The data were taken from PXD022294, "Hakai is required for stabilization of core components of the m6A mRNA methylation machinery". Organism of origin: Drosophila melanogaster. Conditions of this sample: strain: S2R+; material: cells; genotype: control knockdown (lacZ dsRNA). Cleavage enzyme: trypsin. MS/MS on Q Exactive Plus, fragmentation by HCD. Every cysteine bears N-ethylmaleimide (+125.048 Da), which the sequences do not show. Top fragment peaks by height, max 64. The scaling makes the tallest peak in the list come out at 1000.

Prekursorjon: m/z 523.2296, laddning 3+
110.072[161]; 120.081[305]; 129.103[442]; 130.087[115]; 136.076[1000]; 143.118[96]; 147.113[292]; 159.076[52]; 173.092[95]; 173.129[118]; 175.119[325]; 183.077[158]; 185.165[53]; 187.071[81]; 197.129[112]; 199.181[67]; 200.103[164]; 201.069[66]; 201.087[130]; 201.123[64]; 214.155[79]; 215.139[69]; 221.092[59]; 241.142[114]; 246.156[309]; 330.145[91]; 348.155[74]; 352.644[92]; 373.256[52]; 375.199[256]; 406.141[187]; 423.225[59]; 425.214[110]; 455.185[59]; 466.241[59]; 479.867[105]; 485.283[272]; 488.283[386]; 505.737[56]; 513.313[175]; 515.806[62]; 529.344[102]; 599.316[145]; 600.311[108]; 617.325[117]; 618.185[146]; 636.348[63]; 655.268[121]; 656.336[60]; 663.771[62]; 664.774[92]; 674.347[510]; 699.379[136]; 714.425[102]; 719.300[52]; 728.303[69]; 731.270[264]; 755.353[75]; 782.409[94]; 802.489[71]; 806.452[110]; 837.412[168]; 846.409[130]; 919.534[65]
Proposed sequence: IQHDAIYGEIEAR, carrying an iron(III) ion in place of three protons (+52.911 Da) at an undetermined site 0.90
Protein match: Karst, isoform E (kst, A8JNJ6)
Taxon: Drosophila melanogaster
Observed mass: 1566.667 Da
Labelled peaks: imm(Y) 136.076; y(6) 674.347; y(4) 488.283; y(1) 175.119; y(2) 246.156; b(6) 731.270; y(3) 375.199; y(7) 837.412; imm(H) 110.072; int EA-H2O 183.077; b(5) 618.185; y(5)-H2O 599.316; int EA 201.087; y(5) 617.325; int EA-CO 173.092; int GE 187.071; a(2) 214.155; y(11)^2 663.771; y(6)-H2O 656.336; int YG 221.092; int GE-CO 159.076